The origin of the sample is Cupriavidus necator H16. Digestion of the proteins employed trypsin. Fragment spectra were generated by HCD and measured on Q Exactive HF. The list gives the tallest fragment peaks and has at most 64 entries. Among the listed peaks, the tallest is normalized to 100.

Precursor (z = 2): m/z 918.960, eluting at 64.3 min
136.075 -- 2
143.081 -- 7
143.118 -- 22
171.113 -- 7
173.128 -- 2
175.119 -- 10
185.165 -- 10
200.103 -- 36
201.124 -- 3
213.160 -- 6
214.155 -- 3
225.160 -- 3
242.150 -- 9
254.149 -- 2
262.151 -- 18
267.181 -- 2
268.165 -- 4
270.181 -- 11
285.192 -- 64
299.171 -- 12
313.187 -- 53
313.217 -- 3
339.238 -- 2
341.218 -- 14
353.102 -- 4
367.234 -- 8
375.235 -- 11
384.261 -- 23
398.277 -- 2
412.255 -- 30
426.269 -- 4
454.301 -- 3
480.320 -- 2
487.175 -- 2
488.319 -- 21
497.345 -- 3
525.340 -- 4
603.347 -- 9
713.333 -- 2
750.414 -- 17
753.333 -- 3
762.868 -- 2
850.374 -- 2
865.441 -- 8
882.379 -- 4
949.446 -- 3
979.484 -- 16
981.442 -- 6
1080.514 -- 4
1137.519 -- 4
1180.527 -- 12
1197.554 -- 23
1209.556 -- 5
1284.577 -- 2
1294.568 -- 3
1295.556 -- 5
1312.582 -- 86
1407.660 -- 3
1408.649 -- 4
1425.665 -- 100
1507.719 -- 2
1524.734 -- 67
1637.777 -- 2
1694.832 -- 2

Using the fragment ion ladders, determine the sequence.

With m/z 918.960 and charge 2+, the precursor has a neutral mass of 1835.905 Da.

From the C-terminus, the y series, with water plus one proton (19.018) as its origin:
y1 175.119: +156.101 = R
y2 262.151: +87.032 = S
y3 375.235: +113.084 = L/I
y4 488.319: +113.084 = L/I
y5 603.347: +115.028 = D
y6 750.414: +147.067 = F
y7 865.441: +115.027 = D
y8 979.484: +114.043 = N
y 1197.554: +218.070 = a gap that may be A + M(+15.99), or M + S (this step gives no order)
y 1312.582: +115.028 = D
y 1425.665: +113.083 = L/I
y 1524.734: +99.069 = V
y 1694.832: +170.098 = a gap that may be A + V, or G + L/I (this step gives no order)
What remains between the final y ion and the whole peptide (MH+)? 142.08 = tentatively A + A

b ladder, starting at 1.007 for a proton, read from the N-terminus:
b2 143.081: +142.074 = tentatively A + A
b3 200.103: +57.022 = G
b4 313.187: +113.084 = L/I
b5 412.255: +99.068 = V
b6 525.340: +113.085 = L/I

Sequence with mass gaps: [gap 142.074]GLVLD[gap 218.070]NDFDLLSR. L is written for L/I.

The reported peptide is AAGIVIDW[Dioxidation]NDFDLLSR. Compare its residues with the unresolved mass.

AA accounts for the 142.074 gap (calc. 142.074).
W[Dioxidation] accounts for the 218.070 gap (calc. 218.069).
Calculated mass 1835.905 Da; observed 1835.905 Da.

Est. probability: 90%
Peak assignments:
143.081: b2
143.118: int GI-CO
171.113: int GI
173.128: int LS-CO
175.119: y1
185.165: int IV-CO
200.103: b3
201.124: int LS
213.160: int IV
242.150: int AGI
262.151: y2
270.181: int GIV
285.192: a4
313.187: b4
341.218: int AGIV
375.235: y3
384.261: a5
412.255: b5
488.319: y4
497.345: a6
525.340: b6
603.347: y5
713.333: y11^2+
750.414: y6
762.868: y12^2+
865.441: y7
979.484: y8
1180.527: y9-NH3
1197.554: y9
1294.568: y10-H2O
1295.556: y10-NH3
1312.582: y10
1407.660: y11-H2O
1408.649: y11-NH3
1425.665: y11
1507.719: y12-NH3
1524.734: y12
1694.832: y14